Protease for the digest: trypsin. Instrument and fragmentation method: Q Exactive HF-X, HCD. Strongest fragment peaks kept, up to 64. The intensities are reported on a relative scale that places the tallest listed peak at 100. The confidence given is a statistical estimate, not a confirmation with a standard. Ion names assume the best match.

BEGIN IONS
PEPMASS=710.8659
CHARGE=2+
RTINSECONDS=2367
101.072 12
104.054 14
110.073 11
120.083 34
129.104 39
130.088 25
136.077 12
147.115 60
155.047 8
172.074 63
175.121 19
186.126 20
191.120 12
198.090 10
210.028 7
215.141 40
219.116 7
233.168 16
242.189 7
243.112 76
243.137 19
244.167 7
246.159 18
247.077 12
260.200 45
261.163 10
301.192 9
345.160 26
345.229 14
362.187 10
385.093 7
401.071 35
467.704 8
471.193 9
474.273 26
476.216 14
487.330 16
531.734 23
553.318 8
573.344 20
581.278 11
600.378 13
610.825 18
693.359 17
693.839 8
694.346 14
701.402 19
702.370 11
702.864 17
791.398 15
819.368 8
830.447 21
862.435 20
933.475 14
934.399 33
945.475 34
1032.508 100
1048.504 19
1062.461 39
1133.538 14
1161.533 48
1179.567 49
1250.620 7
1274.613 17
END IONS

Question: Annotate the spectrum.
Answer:
* 147.115 = y1
* 1161.533 = b10
* 260.200 = y2
* 1062.461 = b9
* 129.104 = y1-H2O
* 120.083 = imm. F
* 934.399 = b8
* 130.088 = y1-NH3
* 531.734 = b9²⁺
* 610.825 = y10²⁺
* 1274.613 = b11
* 487.330 = y4
* 1133.538 = a10
* 101.072 = imm. Q
* 819.368 = b7
* 467.704 = b8²⁺
* 242.189 = y2-H2O

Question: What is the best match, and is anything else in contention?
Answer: AEDREAFDQVIK [99%]
Likely co-fragmented peptide: EIMDAANDTGASVK [z=2] - b2 243.137, y8 791.398, y9 862.435, y10 933.475, y11 1048.504